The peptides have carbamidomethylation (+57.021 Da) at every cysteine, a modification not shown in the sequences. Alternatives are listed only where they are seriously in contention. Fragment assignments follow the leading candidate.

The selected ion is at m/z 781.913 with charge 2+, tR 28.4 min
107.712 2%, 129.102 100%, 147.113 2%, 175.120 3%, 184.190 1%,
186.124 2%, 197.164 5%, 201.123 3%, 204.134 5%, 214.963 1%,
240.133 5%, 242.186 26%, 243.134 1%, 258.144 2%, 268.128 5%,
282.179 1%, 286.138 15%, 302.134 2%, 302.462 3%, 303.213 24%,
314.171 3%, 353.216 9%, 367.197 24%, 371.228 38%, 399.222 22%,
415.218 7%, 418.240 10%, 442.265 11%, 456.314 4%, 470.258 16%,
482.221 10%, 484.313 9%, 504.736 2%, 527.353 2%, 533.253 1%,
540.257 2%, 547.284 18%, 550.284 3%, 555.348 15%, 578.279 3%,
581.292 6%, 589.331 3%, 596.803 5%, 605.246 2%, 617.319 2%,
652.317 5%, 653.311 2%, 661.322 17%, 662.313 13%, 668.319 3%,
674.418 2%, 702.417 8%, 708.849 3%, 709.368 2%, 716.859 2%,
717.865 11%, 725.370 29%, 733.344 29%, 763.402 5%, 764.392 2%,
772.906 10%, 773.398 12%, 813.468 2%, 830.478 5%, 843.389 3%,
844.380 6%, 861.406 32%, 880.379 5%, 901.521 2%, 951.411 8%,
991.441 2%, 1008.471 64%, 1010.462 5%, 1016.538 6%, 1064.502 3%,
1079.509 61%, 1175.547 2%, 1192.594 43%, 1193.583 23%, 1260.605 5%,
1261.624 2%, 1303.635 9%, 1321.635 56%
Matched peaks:
- y(1) +K, 147.11
- y(2) +R, 303.21
- y(3) +D, 418.24
- y(4) +E, 547.28
- y(5) +D, 662.31
- y(6) +A, 733.34
- y(7) +Q, 861.41
- y(8) +F, 1008.47
- y(8)^2, 504.74
- y(9) +A, 1079.51
- y(9)^2, 540.26
- y(10) +L, 1192.59
- y(10)^2, 596.80
- y(11) +E, 1321.64
- y(11)^2, 661.32
- y(12)^2 +K, 725.37
- b(2) +IK, 242.19
- b(3) +E, 371.23
- b(4) +L, 484.31
- b(5) +A, 555.35
- b(6) +F, 702.42
- b(7) +Q, 830.48
- b(8) +A, 901.52
- b(9) +D, 1016.54
- b(11) +ED, 1260.61
- b(12)^2 +R, 708.85
- y(1)-H2O, 129.10
- y(7)-H2O, 843.39
- y(7)-NH3, 844.38
- y(8)-NH3, 991.44
- y(11)-H2O, 1303.64
- y(11)-H2O^2, 652.32
- y(12)-NH3^2, 716.86
- b(3)-H2O, 353.22
- a(4), 456.31
- a(5), 527.35
- a(6), 674.42
- p-H2O^2, 772.91
- p-NH3^2, 773.40
- internal-KE-H2O, 240.13
- internal-EL, 243.13
- internal-KE, 258.14
- internal-ELA, 314.17
- internal-KELA, 442.27
Best hit: IKELAFQADEDRK (confidence 99%)
Elemental formula: C68H111N19O23 | Neutral mass: 1561.811 Da | Residues whose order the peaks leave open: none

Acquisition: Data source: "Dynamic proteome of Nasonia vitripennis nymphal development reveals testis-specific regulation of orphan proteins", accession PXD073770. Sample from Nasonia vitripennis. Cleaved with trypsin. Spectrometer: Q Exactive HF.